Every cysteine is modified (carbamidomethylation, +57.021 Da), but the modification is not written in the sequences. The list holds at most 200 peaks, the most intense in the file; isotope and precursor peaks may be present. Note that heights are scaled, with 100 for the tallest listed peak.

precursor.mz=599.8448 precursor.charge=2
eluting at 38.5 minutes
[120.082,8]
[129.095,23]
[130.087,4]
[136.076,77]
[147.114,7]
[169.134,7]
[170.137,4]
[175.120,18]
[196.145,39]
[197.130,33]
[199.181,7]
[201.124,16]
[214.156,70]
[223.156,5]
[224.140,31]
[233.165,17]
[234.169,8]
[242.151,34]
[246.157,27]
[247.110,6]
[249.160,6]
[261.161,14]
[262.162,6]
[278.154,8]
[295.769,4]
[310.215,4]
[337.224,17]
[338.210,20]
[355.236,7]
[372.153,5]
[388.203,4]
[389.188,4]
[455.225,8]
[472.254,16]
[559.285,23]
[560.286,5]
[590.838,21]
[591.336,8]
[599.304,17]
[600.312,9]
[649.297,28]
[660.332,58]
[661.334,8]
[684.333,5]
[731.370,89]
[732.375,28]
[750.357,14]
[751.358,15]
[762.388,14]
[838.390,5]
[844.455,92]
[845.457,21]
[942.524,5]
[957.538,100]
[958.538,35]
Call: QIILATSPEAR [0.99]
Theoretical neutral mass: 1197.6717 Da; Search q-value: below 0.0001; Protein match: Transcriptional regulator, LysR family (BruAb2_0835, Q577F6); Position in protein: 283-293; Order not fixed by the main ion series: Q1-I2, P8-E9
What each peak is: 175.120 = y1, 214.156 = a2, 224.140 = b2-18, 242.151 = b2, 246.157 = y2, 337.224 = b3-18, 338.210 = b3-17, 355.236 = b3, 455.225 = y4-17, 472.254 = y4, 559.285 = y5, 560.286 = y5 13C, 590.838 = precursor-18^2+, 591.336 = precursor-18^2+ 13C, 660.332 = y6, 661.334 = y6 13C, 731.370 = y7, 732.375 = y7 13C, 844.455 = y8, 845.457 = y8 13C, 957.538 = y9, 958.538 = y9 13C

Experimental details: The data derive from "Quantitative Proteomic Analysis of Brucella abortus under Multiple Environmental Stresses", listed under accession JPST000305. Organism of origin: Brucella abortus. Sample details: strain: 104-M; material: cells. The sample was digested using trypsin. Recorded on Q Exactive.